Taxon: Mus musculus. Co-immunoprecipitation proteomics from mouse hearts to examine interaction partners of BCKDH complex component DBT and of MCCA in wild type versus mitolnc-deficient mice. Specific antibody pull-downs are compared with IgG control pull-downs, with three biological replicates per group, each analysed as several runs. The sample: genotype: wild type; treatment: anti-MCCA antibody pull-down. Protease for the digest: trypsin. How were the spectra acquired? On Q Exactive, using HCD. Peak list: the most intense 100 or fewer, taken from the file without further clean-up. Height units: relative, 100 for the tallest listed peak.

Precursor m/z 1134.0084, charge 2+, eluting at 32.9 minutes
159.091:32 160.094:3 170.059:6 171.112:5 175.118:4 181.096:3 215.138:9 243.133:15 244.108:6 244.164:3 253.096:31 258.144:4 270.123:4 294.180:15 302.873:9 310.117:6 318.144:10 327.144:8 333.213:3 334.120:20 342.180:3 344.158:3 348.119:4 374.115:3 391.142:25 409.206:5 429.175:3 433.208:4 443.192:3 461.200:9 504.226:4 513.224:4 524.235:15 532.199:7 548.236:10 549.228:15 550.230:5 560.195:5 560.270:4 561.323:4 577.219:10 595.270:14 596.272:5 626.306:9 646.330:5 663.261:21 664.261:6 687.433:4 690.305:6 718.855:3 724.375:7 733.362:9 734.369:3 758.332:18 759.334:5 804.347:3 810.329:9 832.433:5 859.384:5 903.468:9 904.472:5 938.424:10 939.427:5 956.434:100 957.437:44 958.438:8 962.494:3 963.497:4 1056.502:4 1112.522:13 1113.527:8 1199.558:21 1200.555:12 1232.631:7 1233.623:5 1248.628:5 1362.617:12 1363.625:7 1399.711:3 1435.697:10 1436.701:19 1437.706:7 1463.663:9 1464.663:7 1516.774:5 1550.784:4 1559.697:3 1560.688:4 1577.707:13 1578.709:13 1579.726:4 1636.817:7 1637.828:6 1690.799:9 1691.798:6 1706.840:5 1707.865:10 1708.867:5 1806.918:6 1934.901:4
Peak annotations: 159.091 W immonium | 160.094 W immonium 13C | 244.108 GW internal | 270.123 b2-CH4SO | 294.180 y2 | 327.144 b3-CH4SO | 334.120 b2 | 391.142 b3 | 409.206 y3 | 433.208 PTYA internal | 504.226 M[Oxidation]GWI internal | 513.224 b4-CH4SO | 524.235 y4 | 548.236 PTYAD internal | 549.228 a4 | 550.230 a4 13C | 577.219 b4 | 595.270 y5 | 596.272 y5 13C | 626.306 b5-CH4SO | 663.261 PTYADD internal | 664.261 PTYADD internal 13C | 690.305 b5 | 758.332 y6 | 759.334 y6 13C | 804.347 b6 | 859.384 y7 | 938.424 y8-H2O | 939.427 y8-H2O 13C | 956.434 y8 | 957.437 y8 13C | 958.438 y8 13C2 | 1112.522 y10 | 1113.527 y10 13C | 1199.558 y11 | 1200.555 y11 13C | 1362.617 y12 | 1363.625 y12 13C | 1463.663 y13 | 1464.663 y13 13C | 1559.697 y14-H2O | 1560.688 y14-NH3 | 1577.707 y14 | 1578.709 y14 13C | 1579.726 y14 13C2 | 1690.799 y15 | 1691.798 y15 13C
Match: WM[Oxidation]GWINTYSGVPTYADDFK
How sure: 99%
Alternatives: none
Mods: oxidation on M2
Calculated mass: 2266.0041 Da
Precursor mass error: -0.8 ppm
Share of listed intensity explained: 64%
Stretches of unproven order: W1-M2, G10-V11, F18-K19